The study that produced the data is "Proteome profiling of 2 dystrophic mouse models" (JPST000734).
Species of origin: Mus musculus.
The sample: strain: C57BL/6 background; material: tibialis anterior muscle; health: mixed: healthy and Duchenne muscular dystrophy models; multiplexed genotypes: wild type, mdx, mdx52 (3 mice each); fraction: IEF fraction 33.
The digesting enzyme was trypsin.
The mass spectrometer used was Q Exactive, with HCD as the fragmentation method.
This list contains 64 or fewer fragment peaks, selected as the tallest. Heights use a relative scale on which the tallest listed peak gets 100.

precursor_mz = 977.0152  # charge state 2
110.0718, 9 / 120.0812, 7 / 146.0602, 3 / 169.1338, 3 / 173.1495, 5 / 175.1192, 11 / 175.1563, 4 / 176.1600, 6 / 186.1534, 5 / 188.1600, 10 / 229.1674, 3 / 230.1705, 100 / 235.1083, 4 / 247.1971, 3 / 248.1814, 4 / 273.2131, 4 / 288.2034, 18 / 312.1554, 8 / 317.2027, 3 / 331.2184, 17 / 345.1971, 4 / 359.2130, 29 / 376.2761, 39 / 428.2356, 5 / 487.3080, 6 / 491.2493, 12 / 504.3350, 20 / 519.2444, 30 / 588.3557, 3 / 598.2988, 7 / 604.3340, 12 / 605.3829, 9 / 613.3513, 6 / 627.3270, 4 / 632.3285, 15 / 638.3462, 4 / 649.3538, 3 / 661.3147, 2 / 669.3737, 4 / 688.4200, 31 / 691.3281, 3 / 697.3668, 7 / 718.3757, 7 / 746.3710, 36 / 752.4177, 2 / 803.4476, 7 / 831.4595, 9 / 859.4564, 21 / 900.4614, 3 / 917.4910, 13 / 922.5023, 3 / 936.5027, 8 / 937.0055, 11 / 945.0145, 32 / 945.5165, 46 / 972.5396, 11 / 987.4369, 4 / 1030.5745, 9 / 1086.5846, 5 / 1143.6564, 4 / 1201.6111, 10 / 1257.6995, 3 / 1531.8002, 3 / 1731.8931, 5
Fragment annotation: 376.2761 y1 | 504.3350 y2 | 605.3829 y3 | 752.4177 y4 | 491.2493 y6++ | 604.3340 y8++ | 359.2130 b1 | 519.2444 b2 | 632.3285 b3 | 746.3710 b4 | 859.4564 b5 | 972.5396 b6 | 1086.5846 b7 | 1201.6111 b8 | 487.3080 y2-NH3 | 588.3557 y3-NH3 | 688.4200 y4-CH4SO | 803.4476 y5-CH4SO | 917.4910 y6-CH4SO | 1030.5745 y7-CH4SO | 1143.6564 y8-CH4SO | 1257.6995 y9-CH4SO | 331.2184 a1 | 718.3757 a4 | 831.4595 a5 | 945.0145 precursor-CH4SO++ | 230.1705 cleaved tag | 945.5165 precursor-CH4SO++ isotope
ID: [TMT6plex]-EC[Carbamidomethyl]LNLLNDM[Oxidation]TQK[TMT6plex] [firm]
Elemental formula: C76[13C]8H143N19[15N]2O27S2
Calculated monoisotopic mass: 1952.0113 Da
Explained intensity: 74%
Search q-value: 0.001
Taxon: Mus musculus
Observed mass: 1952.016 Da
Order not shown by the fragments: none